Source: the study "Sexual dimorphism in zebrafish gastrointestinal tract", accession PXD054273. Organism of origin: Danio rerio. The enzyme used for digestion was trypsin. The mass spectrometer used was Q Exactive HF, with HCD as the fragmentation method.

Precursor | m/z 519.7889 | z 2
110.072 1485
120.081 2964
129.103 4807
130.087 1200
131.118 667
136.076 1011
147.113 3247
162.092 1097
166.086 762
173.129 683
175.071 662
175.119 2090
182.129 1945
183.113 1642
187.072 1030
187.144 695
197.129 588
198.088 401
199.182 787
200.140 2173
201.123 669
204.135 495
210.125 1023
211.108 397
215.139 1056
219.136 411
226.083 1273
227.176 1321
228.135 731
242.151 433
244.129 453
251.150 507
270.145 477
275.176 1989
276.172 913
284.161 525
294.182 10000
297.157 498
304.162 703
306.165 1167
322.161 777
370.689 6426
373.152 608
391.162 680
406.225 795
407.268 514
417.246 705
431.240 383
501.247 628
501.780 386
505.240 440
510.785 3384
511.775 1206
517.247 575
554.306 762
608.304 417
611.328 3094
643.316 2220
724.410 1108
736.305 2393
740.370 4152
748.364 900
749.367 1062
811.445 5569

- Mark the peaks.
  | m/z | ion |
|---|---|
| 175.119 | y1 +R |
| 304.162 | y2 +E |
| 417.246 | y3 +I |
| 554.306 | y4 +H |
| 611.328 | y5 +G |
| 306.165 | y5^2 |
| 724.410 | y6 +L |
| 811.445 | y7 +S |
| 406.225 | y7^2 |
| 228.135 | b2 +QV |
| 210.125 | b2-H2O |
| 211.108 | b2-NH3 |
| 297.157 | b3-H2O |
| 200.140 | a2 |
| 510.785 | p-H2O^2 |
| 110.072 | immonium H |

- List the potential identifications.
  QVSLGHIER (secure)